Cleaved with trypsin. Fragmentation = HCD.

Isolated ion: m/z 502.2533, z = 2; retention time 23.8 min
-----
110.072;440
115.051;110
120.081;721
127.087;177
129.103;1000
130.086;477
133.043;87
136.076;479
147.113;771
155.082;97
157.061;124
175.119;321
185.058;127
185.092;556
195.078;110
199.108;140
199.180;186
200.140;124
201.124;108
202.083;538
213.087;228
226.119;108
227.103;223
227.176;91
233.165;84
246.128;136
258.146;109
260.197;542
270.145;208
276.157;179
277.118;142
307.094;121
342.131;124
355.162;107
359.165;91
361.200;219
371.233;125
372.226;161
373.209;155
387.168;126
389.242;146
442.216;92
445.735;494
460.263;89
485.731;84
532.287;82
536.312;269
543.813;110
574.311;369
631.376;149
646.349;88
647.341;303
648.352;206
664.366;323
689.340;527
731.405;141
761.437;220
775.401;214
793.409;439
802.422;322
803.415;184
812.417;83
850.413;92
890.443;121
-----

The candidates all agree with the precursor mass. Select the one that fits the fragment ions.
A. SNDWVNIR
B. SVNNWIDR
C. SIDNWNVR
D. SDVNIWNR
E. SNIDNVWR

Candidate E. Count the b and y ions that match: 3 for A, 1 for B, 3 for C, 1 for D and 7 for E.

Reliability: 99%
Peak labels: 175.119: y1, 185.058: b2-NH3, 202.083: b2, 361.200: y2, 460.263: y3, 574.311: y4, 689.340: y5, 802.422: y6